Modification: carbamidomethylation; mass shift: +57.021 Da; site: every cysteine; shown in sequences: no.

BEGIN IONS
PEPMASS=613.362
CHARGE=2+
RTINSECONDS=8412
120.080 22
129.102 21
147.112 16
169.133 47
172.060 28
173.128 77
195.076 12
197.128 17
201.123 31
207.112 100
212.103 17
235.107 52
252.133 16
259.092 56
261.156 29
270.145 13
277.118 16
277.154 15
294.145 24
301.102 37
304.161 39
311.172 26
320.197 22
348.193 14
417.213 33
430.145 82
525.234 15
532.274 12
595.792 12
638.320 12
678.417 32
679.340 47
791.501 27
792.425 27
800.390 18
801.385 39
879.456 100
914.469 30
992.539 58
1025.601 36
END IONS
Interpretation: SLSFLGTFILK [90%]
Modifications: none
Bonds covered: 4 of 10
From protein: UDP-N-acetylglucosamine--dolichyl-phosphate N-acetylglucosaminephosphotransferase (DPAGT1, Q9H3H5)
Protein positions: 325-335
Species: Homo sapiens
Precursor neutral mass: 1224.709 Da
Order not fixed by the main ion series: S1-L2, S3-F4, G6-L10
Interpreted peaks: 120.08 -> immonium F, 129.10 -> y1-H2O, 147.11 -> y1, 173.13 -> a2, 201.12 -> b2, 270.15 -> b3-H2O, 348.19 -> int. LSF, 417.21 -> b4-H2O, 678.42 -> y6, 791.50 -> y7, 1025.60 -> y9

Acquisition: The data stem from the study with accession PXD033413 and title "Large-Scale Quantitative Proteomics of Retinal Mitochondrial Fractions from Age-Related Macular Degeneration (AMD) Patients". Derived from Homo sapiens. Conditions of this sample: material: retinal pigment epithelium, organelle-enriched fraction; clinical group: early AMD (Minnesota Grading System stage 2). The protease used was trypsin. The instrument in this experiment was Orbitrap Fusion Lumos.